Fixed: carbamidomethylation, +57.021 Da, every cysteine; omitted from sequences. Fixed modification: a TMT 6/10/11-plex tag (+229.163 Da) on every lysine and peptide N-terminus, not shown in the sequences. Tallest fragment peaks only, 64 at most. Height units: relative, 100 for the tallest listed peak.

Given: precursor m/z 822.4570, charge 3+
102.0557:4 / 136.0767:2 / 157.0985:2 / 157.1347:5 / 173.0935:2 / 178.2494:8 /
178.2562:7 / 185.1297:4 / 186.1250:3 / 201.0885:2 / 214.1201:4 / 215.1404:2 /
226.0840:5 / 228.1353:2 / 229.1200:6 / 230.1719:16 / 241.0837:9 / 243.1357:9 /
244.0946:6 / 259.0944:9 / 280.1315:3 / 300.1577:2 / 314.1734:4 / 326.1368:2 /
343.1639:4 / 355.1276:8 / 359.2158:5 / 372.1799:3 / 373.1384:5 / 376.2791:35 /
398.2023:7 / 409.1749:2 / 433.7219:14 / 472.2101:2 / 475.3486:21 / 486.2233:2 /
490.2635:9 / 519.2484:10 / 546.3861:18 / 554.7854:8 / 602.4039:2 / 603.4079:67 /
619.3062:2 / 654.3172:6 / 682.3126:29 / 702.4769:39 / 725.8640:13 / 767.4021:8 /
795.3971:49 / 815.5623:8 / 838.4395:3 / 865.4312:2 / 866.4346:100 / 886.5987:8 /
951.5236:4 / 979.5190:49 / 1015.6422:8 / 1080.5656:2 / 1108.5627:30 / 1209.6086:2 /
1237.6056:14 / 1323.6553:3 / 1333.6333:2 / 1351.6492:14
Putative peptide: ECYLALEENVEAIVGAVK
Assignment confidence: 0.99
Competing matches: nothing close
Modified residues: only the fixed ones; Chemical formula: C104[13C]8H183N23[15N]2O34S; Calculated mass: 2464.3289 Da; Share of listed intensity explained: 89%; Bonds covered: 17 of 17; Protein: Cell shape-determining protein MreB (mreB, B8FZ06); Residues: 246-263; Neutral mass: 2464.349 Da
Annotation:
immonium E	102.0557
immonium Y	136.0767
internal VG	157.0985
internal LA-CO	157.1347
internal EA-CO	173.0935
internal LA	185.1297
internal NV-CO	186.1250
internal EA	201.0885
internal NV	214.1201
internal LE-CO	215.1404
internal EN-H2O	226.0840
internal VGA	228.1353
internal VE	229.1200
tag ion	230.1719
internal EE-H2O	241.0837
internal LE	243.1357
internal EN	244.0946
internal EE	259.0944
internal VEA	300.1577
internal ALE	314.1734
internal ENV	343.1639
internal EEN-H2O	355.1276
b1	359.2158
internal LEE	372.1799
internal EEN	373.1384
y1	376.2791
internal EENV	472.2101
y2	475.3486
internal LEEN	486.2233
b2	519.2484
y3	546.3861
y4	603.4079
a3	654.3172
b3	682.3126
y5	702.4769
a4	767.4021
b4	795.3971
y6	815.5623
a5	838.4395
b5	866.4346
y7	886.5987
a6	951.5236
b6	979.5190
y8	1015.6422
a7	1080.5656
b7	1108.5627
a8	1209.6086
b8	1237.6056
a9	1323.6553
b9-H2O	1333.6333
b9	1351.6492

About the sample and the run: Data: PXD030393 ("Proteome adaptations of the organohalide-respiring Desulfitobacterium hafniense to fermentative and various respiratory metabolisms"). In terms of species, the sample is from Desulfitobacterium hafniense DCB-2. Conditions of this sample: strain: DCB-2; material: cells; extract: OFF-Gel peptide fraction; fraction: 01. Digest: trypsin. MS/MS on Orbitrap Fusion Lumos, fragmentation by HCD.